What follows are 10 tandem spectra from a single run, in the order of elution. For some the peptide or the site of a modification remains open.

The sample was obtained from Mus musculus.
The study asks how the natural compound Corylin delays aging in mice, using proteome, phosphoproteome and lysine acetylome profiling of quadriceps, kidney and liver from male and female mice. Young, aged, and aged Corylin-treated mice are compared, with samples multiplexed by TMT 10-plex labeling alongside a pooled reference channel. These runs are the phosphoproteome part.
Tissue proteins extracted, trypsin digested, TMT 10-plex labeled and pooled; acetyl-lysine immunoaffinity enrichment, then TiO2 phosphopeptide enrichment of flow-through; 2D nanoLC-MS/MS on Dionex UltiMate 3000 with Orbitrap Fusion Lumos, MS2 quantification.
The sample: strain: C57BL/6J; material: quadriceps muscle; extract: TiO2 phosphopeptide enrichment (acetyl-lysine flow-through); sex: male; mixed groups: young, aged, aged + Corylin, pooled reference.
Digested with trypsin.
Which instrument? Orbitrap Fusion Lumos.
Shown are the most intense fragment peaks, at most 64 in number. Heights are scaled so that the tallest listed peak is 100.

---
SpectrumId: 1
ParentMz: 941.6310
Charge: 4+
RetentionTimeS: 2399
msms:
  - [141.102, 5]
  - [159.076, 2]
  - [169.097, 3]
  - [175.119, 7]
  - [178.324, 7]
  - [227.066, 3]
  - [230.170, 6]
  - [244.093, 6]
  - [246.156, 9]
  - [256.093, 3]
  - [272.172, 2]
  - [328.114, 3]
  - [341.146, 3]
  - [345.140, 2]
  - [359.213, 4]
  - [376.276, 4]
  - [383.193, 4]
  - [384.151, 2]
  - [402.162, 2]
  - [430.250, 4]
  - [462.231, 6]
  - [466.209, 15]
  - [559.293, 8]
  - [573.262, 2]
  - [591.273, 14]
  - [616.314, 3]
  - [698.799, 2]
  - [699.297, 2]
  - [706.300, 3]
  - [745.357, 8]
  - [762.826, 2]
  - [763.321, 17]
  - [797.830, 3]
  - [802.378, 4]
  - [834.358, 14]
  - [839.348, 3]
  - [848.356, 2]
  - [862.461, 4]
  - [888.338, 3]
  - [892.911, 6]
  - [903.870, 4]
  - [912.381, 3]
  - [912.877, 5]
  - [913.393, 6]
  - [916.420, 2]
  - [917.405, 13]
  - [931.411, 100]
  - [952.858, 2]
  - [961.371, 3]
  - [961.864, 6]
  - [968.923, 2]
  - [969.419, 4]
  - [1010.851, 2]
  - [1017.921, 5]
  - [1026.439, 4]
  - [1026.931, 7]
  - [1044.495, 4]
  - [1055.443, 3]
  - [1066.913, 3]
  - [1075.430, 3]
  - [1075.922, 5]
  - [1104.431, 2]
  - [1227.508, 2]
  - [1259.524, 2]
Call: (tmt)-EAEGEGN(deam)T(ph)GSDHQSTELDGT(ph)QDAIPAGDESEAR (more likely than not, 75%)
What each peak is:
141.102,internal PA-CO
169.097,internal PA
175.119,y1
230.170,intact tag
244.093,internal QD
246.156,y2
341.146,internal PAGD
345.140,y6-NH3^2+
359.213,b1
430.250,b2
462.231,y4
466.209,y9^2+
559.293,b3
573.262,y5-H2O
591.273,y5
616.314,b4
698.799,b12-H3PO4^2+
699.297,b12-H3PO4^2+ 13C
706.300,y6
745.357,b5
762.826,b13-H3PO4^2+
763.321,y7
802.378,b6
834.358,y8
913.393,y9-H2O
917.405,b7
931.411,y9
961.371,b16-H2O^2+
961.864,b16-NH3^2+
1044.495,y10
1075.430,b18-H2O^2+
1075.922,b18-NH3^2+
1104.431,b19-NH3^2+
1259.524,b11-H3PO4

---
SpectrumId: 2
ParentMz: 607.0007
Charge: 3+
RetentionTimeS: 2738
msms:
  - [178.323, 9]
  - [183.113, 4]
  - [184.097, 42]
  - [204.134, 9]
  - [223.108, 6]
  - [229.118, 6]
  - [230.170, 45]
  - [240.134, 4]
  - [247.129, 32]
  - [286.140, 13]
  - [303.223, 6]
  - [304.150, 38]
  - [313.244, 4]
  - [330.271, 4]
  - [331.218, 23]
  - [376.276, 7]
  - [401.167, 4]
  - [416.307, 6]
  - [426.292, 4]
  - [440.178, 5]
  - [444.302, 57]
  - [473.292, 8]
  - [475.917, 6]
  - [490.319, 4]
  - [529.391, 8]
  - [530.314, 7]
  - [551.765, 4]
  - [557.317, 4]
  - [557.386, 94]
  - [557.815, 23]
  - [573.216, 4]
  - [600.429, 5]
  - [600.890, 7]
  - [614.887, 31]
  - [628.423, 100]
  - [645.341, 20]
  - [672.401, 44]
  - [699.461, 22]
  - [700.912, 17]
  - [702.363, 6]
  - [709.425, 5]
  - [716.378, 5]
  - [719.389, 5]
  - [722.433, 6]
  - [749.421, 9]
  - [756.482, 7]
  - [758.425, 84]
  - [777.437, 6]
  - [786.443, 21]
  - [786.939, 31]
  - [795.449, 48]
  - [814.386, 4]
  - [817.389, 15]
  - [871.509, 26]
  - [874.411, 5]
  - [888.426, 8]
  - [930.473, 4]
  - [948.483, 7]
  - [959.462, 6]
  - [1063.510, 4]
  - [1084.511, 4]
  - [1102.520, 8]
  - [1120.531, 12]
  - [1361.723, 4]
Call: (tmt)-TLLAAGDK(succ)DGDGK(tmt) (highly likely, 85%)
What each peak is:
230.170,intact tag
303.223,a1
331.218,b1
376.276,y1
401.167,internal GDK(succ)
416.307,a2
426.292,b2-H2O
444.302,b2
529.391,a3
530.314,y3-H2O
551.765,y8-H2O^2+
557.386,b3
600.429,a4
628.423,b4
699.461,b5
702.363,y5-H2O
756.482,b6
871.509,b7
930.473,y6-H2O
948.483,y6
1063.510,y7
1102.520,y8-H2O
1120.531,y8

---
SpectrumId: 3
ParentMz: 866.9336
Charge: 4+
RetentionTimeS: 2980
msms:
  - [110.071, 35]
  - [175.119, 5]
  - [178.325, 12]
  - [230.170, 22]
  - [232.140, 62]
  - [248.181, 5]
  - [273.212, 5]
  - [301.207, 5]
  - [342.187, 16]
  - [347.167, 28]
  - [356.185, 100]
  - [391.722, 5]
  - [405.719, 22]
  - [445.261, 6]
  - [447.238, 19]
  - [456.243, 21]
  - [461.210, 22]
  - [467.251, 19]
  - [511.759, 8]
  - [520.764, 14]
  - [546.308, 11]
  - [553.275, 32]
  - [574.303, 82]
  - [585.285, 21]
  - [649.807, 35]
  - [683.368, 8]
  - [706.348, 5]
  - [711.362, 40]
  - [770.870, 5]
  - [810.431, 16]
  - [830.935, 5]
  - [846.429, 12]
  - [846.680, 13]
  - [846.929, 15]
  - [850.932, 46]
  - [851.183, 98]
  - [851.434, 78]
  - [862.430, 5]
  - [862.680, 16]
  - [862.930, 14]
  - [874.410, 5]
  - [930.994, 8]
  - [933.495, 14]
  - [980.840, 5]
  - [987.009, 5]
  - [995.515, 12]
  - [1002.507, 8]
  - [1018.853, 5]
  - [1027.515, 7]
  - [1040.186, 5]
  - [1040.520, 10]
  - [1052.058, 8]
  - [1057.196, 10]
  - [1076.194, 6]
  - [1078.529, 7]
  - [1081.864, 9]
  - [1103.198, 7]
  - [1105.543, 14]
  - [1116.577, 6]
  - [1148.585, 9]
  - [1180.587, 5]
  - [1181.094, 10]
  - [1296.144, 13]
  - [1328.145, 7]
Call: (tmt)-ASGEHVTEEEIESLM(ox)K(tmt)DGDK(tmt)N(deam)NDGR (highly likely, 90%); else (tmt)-ASGEHVTEEEIESLM(ox)K(tmt)DGDK(tmt)NN(deam)DGR (less likely, 10%)
Same sequence; the site is what is uncertain.
What each peak is for the first candidate:
110.071,immonium H
175.119,y1
230.170,intact tag
232.140,y2
273.212,a1
301.207,b1
347.167,y3
356.185,b5^2+
405.719,b6^2+
445.261,b3
447.238,b7-H2O^2+
456.243,b7^2+
461.210,y4
467.251,y6^2+
511.759,b8-H2O^2+
520.764,b8^2+
546.308,a4
553.275,y8^2+
574.303,b4
585.285,b9^2+
649.807,b10^2+
683.368,a5
706.348,b11^2+
711.362,b5
770.870,b12^2+
810.431,b6
830.935,y11-CH4SO^2+
850.932,prec-CH4SO^4+
851.183,prec-CH4SO^4+ 13C
851.434,prec-CH4SO^4+ 13C2
862.430,prec-H2O^4+
862.680,prec-NH3^4+
862.930,y11^2+
933.495,y6
995.515,y14-CH4SO^2+
1027.515,y14^2+
1040.186,b22^3+
1040.520,b8
1078.529,b23^3+
1105.543,y8
1116.577,y16-CH4SO^2+
1148.585,y16^2+
1180.587,b17^2+
1181.094,b17^2+ 13C
1296.144,y19-CH4SO^2+
1328.145,y19^2+

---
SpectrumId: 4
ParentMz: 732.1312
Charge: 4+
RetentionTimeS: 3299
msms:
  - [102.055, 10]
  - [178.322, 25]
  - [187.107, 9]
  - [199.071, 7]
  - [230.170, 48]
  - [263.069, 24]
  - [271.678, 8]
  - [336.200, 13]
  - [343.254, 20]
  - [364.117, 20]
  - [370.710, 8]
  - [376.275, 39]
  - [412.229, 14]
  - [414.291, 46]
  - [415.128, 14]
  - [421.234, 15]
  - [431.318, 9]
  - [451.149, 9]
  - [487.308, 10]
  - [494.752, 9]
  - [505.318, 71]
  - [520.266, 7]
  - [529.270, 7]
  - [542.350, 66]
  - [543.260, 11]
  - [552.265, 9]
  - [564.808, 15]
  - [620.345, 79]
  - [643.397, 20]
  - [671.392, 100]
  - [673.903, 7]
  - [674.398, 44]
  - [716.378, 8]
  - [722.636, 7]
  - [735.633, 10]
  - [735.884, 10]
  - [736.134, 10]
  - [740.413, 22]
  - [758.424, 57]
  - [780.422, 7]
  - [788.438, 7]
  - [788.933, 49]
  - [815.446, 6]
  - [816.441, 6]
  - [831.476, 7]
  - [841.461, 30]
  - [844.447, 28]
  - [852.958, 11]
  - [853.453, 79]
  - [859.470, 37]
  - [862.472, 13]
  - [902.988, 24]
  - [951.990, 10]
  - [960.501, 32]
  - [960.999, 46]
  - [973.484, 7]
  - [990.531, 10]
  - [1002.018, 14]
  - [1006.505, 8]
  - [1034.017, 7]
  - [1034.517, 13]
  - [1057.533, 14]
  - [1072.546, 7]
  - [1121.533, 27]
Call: (tmt)-LAQESTM(ox)DVENDK(tmt)QQ(deam)LDEK(tmt) (highly likely, 90%); else (tmt)-LAQESTM(ox)DVENDK(tmt)Q(deam)QLDEK(tmt) (less likely, 5%)
Same sequence; the site is what is uncertain.
What each peak is for the first candidate:
102.055,immonium E
230.170,intact tag
263.069,internal M(ox)D
343.254,b1
364.117,internal TM(ox)D
376.275,y1
414.291,b2
451.149,internal STM(ox)D
487.308,y2-H2O
505.318,y2
542.350,b3
620.345,y3
643.397,a4
671.392,b4
674.398,y7^2+
716.378,internal ENDK(tmt)
740.413,b5-H2O
758.424,b5
780.422,y9-NH3^2+
788.933,y9^2+
831.476,a6
841.461,b6-H2O
853.453,y10^2+
859.470,b6
862.472,y5
902.988,y11^2+
951.990,y12-NH3^2+
960.501,y12^2+
960.999,y12^2+ 13C
990.531,y6
1002.018,y13-CH4SO^2+
1006.505,b7
1034.017,y13^2+
1034.517,y13^2+ 13C
1057.533,b8-CH4SO
1121.533,b8

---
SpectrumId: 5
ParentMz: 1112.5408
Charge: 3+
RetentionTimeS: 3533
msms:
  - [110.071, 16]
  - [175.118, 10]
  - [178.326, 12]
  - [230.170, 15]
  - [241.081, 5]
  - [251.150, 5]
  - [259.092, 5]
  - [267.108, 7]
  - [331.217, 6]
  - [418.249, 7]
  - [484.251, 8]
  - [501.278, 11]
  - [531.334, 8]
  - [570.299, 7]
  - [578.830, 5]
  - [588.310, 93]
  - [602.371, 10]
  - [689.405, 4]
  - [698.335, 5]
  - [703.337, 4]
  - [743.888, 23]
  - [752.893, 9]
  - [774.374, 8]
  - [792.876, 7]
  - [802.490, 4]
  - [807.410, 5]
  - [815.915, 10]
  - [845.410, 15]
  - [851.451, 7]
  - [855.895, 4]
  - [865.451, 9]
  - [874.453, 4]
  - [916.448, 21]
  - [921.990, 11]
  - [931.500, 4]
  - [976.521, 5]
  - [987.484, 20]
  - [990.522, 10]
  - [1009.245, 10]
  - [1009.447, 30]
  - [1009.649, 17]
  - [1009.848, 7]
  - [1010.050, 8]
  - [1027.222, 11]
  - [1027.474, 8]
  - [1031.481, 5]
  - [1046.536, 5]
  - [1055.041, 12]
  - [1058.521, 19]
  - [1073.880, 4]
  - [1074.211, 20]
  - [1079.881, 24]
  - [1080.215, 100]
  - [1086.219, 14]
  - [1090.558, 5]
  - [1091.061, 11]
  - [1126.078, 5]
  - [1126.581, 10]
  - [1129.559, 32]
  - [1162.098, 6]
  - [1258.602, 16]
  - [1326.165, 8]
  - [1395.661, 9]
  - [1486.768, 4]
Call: (tmt)-TSLASLRS(ph)EQSN(deam)GSVLHEAAAAAADSPAGTR (highly likely, 90%)
What each peak is:
110.071,immonium H
175.118,y1
230.170,intact tag
251.150,internal LH
267.108,internal HE
331.217,b1
418.249,b2
484.251,y5-NH3
501.278,y5
531.334,b3
570.299,y6-H2O
578.830,b9-H3PO4^2+
588.310,y6
602.371,b4
689.405,b5
698.335,y15^2+
703.337,y7
743.888,b12-H3PO4^2+
774.374,y8
792.876,b12^2+
802.490,b6
815.915,b14-H3PO4^2+
845.410,y9
855.895,b14-H2O^2+
865.451,b15-H3PO4^2+
916.448,y10
921.990,b16-H3PO4^2+
987.484,y11
990.522,b17-H3PO4^2+
1055.041,b18-H3PO4^2+
1058.521,y12
1079.881,prec-H3PO4^3+
1090.558,b19-H3PO4^2+
1091.061,b19-H3PO4^2+ 13C
1126.078,b20-H3PO4^2+
1126.581,b20-H3PO4^2+ 13C
1129.559,y13
1258.602,y14
1395.661,y15
1486.768,b12-H3PO4

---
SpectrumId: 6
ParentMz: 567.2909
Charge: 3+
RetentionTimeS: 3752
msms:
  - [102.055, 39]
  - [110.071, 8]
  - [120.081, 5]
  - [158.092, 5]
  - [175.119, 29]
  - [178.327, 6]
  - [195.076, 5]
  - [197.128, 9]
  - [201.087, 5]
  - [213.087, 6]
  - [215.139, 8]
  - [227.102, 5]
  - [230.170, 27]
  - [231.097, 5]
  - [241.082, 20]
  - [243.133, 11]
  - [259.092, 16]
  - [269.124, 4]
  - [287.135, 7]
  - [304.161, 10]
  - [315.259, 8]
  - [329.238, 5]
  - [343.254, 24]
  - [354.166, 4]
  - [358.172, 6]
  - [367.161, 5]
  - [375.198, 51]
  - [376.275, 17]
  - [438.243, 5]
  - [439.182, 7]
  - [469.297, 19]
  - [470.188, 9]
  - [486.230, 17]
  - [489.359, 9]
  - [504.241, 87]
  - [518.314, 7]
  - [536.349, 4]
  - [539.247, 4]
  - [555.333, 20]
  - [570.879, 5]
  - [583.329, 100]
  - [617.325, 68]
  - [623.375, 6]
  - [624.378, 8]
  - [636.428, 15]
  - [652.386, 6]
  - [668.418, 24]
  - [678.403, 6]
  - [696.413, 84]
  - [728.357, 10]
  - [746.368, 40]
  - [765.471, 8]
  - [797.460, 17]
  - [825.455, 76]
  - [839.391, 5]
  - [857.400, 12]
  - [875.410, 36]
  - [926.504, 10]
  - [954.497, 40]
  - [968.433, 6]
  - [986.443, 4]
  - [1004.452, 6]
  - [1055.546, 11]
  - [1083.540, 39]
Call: (tmt)-IE(-h2o)ELEEEIEAER (less likely, 30%); else (tmt)-IE(-h2o)ELEEELEAER (less likely, 30%); else (tmt)-IEE(-h2o)LEEEIEAER (less likely, 30%)
What each peak is for the first candidate:
102.055,immonium E
158.092,y1-NH3
175.119,y1
201.087,internal EA
213.087,internal E(-h2o)E-CO
215.139,internal EL-CO
230.170,intact tag
231.097,internal EE-CO
241.082,internal E(-h2o)E
243.133,internal EL
259.092,internal EE
287.135,y2-NH3
304.161,y2
315.259,a1
343.254,b1
354.166,internal E(-h2o)EL
358.172,y3-NH3
375.198,y3
486.230,y4-H2O
504.241,y4
555.333,a3
583.329,b3
617.325,y5
668.418,a4
678.403,b4-H2O
696.413,b4
728.357,y6-H2O
746.368,y6
797.460,a5
825.455,b5
857.400,y7-H2O
875.410,y7
926.504,a6
954.497,b6
986.443,y8-H2O
1004.452,y8
1055.546,a7
1083.540,b7

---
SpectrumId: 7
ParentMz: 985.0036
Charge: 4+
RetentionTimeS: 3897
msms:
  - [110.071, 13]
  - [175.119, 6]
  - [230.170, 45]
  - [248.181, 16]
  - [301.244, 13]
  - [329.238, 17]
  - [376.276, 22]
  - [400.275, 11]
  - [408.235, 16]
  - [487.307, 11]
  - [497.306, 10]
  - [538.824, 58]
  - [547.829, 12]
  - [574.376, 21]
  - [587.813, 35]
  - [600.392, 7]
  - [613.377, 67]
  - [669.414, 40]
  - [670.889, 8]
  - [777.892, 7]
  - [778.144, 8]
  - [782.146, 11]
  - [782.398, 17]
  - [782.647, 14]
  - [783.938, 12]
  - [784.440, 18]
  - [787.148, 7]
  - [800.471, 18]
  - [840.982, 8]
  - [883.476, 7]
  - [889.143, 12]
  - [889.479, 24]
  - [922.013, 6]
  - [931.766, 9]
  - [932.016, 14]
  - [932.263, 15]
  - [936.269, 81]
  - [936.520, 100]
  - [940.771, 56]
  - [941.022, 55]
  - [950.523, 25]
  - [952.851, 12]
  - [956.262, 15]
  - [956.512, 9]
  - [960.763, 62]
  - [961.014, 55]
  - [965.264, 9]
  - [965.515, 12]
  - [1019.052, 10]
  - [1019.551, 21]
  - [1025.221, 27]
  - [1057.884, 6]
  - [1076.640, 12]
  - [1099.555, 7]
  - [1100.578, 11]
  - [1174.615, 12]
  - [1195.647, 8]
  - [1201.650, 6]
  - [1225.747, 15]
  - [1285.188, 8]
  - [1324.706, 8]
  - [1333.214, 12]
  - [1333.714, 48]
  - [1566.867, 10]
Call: (tmt)-VASLSPART(ph)PPAS(ph)LYHGYLPEN(deam)GVLRPEPTK(tmt) (highly likely, 90%)
What each peak is:
110.071,immonium H
230.170,intact tag
301.244,a1
329.238,b1
376.276,y1
400.275,b2
487.307,b3
497.306,b8-H2O^2+
547.829,b9-H3PO4^2+
574.376,y3
587.813,b9-H2O^2+
600.392,b4
613.377,y9^2+
669.414,b5-H2O
670.889,y10^2+
783.938,y12^2+
784.440,y12^2+ 13C
800.471,y5
922.013,y14^2+
950.523,y15^2+
1019.052,y16^2+
1019.551,y16^2+ 13C
1100.578,y17^2+
1174.615,b9-H2O
1225.747,y9
1566.867,y12

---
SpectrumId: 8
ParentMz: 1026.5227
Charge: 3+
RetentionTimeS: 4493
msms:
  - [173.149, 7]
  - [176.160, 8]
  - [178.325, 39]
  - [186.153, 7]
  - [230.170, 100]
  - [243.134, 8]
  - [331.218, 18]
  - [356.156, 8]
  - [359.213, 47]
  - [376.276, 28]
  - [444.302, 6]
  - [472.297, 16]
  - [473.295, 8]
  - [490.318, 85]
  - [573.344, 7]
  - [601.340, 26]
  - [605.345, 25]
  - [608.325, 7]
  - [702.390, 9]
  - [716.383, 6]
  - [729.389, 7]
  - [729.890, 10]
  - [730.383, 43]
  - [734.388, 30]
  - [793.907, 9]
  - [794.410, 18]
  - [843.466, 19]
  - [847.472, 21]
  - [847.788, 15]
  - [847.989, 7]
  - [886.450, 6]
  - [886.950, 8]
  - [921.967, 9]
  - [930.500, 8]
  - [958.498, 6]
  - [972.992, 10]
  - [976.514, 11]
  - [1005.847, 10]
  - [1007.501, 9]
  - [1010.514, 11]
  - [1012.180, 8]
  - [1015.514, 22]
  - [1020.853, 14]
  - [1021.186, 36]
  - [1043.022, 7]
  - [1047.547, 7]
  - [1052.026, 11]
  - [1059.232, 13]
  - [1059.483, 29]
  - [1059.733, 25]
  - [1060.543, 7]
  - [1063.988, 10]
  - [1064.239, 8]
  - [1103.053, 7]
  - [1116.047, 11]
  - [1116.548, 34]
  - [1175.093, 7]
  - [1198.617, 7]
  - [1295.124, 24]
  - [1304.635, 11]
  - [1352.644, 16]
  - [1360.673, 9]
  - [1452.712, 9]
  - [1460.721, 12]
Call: (tmt)-ELEEISERLEEAGGATSAQ(-nh3)VEM(ox)NK(tmt) (about even, 60%)
What each peak is:
230.170,intact tag
243.134,internal LE
331.218,a1
359.213,b1
376.276,y1
444.302,a2
472.297,b2
473.295,y2-NH3
490.318,y2
573.344,a3
601.340,b3
608.325,b8^2+
702.390,a4
729.389,b10^2+
729.890,b10^2+ 13C
730.383,b4
793.907,b11^2+
843.466,b5
886.450,b14^2+
886.950,b14^2+ 13C
921.967,b15^2+
930.500,b6
1007.501,b17-NH3^2+
1043.022,b18-NH3^2+
1116.548,y8-H2O
1198.617,b8-NH3
1295.124,y22-NH3^2+

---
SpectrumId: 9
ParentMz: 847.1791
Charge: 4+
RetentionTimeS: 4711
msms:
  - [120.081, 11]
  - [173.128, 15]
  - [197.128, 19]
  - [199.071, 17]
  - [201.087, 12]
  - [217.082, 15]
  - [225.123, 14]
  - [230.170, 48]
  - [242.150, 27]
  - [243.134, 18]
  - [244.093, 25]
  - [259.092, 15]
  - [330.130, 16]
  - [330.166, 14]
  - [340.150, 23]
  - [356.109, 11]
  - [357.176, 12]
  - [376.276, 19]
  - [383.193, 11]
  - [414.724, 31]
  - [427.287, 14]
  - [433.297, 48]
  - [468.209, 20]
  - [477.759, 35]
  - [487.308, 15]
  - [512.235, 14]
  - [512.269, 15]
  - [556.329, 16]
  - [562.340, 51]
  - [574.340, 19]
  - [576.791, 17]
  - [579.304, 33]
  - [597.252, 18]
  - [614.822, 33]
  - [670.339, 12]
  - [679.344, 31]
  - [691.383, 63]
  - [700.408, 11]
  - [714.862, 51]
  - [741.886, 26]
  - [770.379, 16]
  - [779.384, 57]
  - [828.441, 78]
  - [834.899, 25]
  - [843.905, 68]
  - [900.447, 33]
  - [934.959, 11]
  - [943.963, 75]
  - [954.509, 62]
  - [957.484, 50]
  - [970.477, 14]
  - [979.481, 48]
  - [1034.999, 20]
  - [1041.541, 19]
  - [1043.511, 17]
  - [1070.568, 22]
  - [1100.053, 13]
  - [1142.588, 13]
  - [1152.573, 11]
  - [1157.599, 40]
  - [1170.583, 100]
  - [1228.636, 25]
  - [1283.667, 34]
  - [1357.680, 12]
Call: QIDQEK(tmt)SELQASLEEAEASLEHEEGK(tmt) (almost certain, 99%)
What each peak is:
199.071,internal SE-H2O
201.087,internal EA
217.082,internal SE
225.123,b2-NH3
230.170,intact tag
242.150,b2
243.134,internal EL
244.093,internal DQ
259.092,internal EE
330.130,internal EEA
330.166,internal SEL
340.150,b3-NH3
357.176,b3
376.276,y1
414.724,y5^2+
433.297,y2
468.209,b4-NH3
477.759,b6-NH3^2+
487.308,internal EK(tmt)
556.329,internal EK(tmt)S-H2O
562.340,y3
574.340,internal EK(tmt)S
579.304,y8^2+
597.252,b5-NH3
614.822,y9^2+
670.339,y10-H2O^2+
679.344,y10^2+
691.383,y4
714.862,y11^2+
741.886,b11-NH3^2+
770.379,y12-H2O^2+
779.384,y12^2+
828.441,y5
834.899,y13-H2O^2+
843.905,y13^2+
900.447,y14^2+
934.959,y15-H2O^2+
943.963,y15^2+
954.509,b6-NH3
957.484,y6
1034.999,y17-NH3^2+
1041.541,b7-NH3
1043.511,y17^2+
1070.568,y7
1100.053,y18^2+
1157.599,y8
1170.583,b8-NH3
1228.636,y9
1283.667,b9-NH3
1357.680,y10

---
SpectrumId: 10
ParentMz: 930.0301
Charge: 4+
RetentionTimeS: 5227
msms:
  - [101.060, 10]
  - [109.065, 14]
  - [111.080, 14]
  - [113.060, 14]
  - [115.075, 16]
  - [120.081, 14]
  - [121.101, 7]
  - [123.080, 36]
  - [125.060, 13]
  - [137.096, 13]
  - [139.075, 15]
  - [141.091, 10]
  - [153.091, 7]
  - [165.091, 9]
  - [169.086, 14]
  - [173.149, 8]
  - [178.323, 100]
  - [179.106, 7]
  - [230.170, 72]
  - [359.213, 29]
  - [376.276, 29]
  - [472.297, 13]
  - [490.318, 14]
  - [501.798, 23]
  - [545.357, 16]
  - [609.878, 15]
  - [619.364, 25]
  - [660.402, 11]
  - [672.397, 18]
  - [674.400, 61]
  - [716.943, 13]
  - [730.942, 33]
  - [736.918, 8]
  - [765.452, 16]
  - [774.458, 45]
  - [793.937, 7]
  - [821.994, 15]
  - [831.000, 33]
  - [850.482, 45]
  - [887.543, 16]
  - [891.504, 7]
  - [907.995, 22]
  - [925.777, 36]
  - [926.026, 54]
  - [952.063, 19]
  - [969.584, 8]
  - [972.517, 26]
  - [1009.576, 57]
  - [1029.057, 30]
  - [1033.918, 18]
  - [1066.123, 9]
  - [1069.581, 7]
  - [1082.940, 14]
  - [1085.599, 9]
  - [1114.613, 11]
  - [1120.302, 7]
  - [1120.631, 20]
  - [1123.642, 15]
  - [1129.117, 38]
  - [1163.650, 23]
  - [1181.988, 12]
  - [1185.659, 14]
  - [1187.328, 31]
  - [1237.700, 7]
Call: (tmt)-ELFLK(tmt)EEISLLEDLNQ(deam)VIENRLENK(tmt) (more likely than not, 80%); else (tmt)-ELFLK(tmt)EEISLLEDLN(deam)QVIENRLENK(tmt) (less likely, 15%)
Same sequence; the site is what is uncertain.
What each peak is for the first candidate:
120.081,immonium F
230.170,intact tag
359.213,b1
376.276,y1
472.297,b2
490.318,y2
501.798,y6^2+
545.357,b5^2+
609.878,b6^2+
619.364,b3
672.397,y9^2+
674.400,b7^2+
730.942,b8^2+
736.918,y10^2+
765.452,b9-H2O^2+
774.458,b9^2+
793.937,y11^2+
821.994,b10-H2O^2+
831.000,b10^2+
850.482,y12^2+
887.543,b11^2+
907.995,y13^2+
925.777,prec-NH3^4+
926.026,prec-NH3^4+ 13C
952.063,b12^2+
972.517,y14^2+
1009.576,b13^2+
1029.057,y15^2+
1066.123,b14^2+
1085.599,y16^2+
1114.613,b24^3+
1120.302,y24^3+
1120.631,y24^3+ 13C
1129.117,y17^2+
1185.659,y18^2+